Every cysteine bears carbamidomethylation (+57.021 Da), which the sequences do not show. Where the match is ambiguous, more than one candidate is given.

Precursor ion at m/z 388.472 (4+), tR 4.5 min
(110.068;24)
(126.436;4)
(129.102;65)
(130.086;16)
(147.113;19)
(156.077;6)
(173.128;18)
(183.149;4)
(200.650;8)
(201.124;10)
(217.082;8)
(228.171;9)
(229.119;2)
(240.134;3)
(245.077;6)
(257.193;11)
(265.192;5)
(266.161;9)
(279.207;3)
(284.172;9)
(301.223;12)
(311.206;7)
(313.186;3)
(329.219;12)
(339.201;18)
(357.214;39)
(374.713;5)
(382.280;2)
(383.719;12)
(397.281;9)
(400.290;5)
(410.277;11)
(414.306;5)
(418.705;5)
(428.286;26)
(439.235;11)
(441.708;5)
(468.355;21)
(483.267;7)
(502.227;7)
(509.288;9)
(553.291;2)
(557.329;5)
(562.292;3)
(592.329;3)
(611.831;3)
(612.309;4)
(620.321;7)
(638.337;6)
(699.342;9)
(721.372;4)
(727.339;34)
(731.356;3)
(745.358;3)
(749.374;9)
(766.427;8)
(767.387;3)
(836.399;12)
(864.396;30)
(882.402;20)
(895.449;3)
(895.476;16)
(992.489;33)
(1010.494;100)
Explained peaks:
129.102,y1-H2O
130.086,y1-NH3
147.113,y1
173.128,internal-TV-CO
201.124,internal-TV
217.082,internal-DE-CO
228.171,b2
229.119,internal-ID
245.077,internal-DE
266.161,y2-H2O
284.172,y2
301.223,a3
311.206,b3-H2O
329.219,b3
374.713,y6-H2O^2+
383.719,y6^2+
400.290,a4
410.277,b4-H2O
428.286,b4
439.235,y7-H2O^2+
483.267,internal-TRPQ
502.227,internal-DETR
509.288,y4
553.291,y9-H2O^2+
562.292,y9^2+
611.831,y10^2+
766.427,y6
895.476,y7
992.489,y8-H2O
1010.494,y8
Ranked matches:
#1 VKTVIDETRPQHK	99%
Modifications: none
Calculated mass: 1549.8576 Da
Explained intensity: 58%
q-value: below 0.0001
Protein match: 5'-nucleotidase (SMACR_07282, A0A8S8ZLE5)
Taxon: Sordaria macrospora
Neutral mass: 1549.859 Da
Order not shown by the fragments: V1-K2, T8-R9, P10-Q11

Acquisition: Sample source (organism): Sordaria macrospora. Digestion was done with trypsin.